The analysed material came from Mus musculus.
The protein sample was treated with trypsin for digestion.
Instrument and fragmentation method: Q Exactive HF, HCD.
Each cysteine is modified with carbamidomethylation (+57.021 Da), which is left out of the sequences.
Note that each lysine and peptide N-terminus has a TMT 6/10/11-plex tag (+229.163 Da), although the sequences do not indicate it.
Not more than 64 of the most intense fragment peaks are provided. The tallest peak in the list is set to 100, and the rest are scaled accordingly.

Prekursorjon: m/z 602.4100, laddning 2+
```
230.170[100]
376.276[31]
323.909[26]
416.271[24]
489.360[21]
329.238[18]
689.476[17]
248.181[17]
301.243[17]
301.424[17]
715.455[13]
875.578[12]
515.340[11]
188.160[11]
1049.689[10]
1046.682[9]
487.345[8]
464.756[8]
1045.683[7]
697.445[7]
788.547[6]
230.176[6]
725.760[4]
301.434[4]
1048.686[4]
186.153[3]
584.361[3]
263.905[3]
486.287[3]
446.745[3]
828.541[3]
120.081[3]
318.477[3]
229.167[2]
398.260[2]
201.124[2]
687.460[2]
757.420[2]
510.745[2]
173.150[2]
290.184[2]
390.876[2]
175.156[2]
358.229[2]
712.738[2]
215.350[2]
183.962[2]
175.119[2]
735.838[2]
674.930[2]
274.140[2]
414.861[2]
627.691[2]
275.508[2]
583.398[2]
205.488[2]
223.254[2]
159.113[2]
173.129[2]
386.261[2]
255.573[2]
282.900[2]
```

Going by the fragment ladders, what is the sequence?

The neutral mass calculated from the precursor m/z 602.4100 and charge 2+ is 1202.805 Da.

y ladder, starting at 19.018 for water plus a proton, read from the C-terminus:
y1 376.276: +357.258 = K(+229.16)
y2 489.360: +113.084 = L/I
y4 689.476: +200.116 = a gap consistent with L/I + S, or T + V
y5 788.547: +99.071 = V
y6 875.578: +87.031 = S
From the last y ion up to MH+: 328.23 = V with the terminal +229.16

b ladder from the N-terminus, baseline proton = 1.007:
b1 329.238: +328.231 = V with the terminal +229.16
b2 416.271: +87.033 = S
b3 515.340: +99.069 = V
b5 715.455: +200.115 = a gap consistent with L/I + S, or T + V
b6 828.541: +113.086 = L/I
(MH+ - H2O) less the final b ion: 357.26 = K(+229.16)

What the steps support is VSV[gap 200.115]LK; they leave the rest open. I and L are not distinguished.

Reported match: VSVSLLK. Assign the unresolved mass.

200.115 = SL (calculated 200.116)
Whole peptide: calculated 1202.800 Da, measured 1202.805.

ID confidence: 0.98
Identified fragments: tag ion (230.170) | y1 (376.276) | b2 (416.271) | y2 (489.360) | b1 (329.238) | y4 (689.476) | a1 (301.243) | b5 (715.455) | y6 (875.578) | b3 (515.340) | a3 (487.345) | b5-H2O (697.445) | y5 (788.547) | b4-H2O (584.361) | b6 (828.541) | b2-H2O (398.260) | internal SL (201.124) | a5 (687.460) | internal SVS (274.140) | internal SL-CO (173.129) | y5-NH3++ (386.261)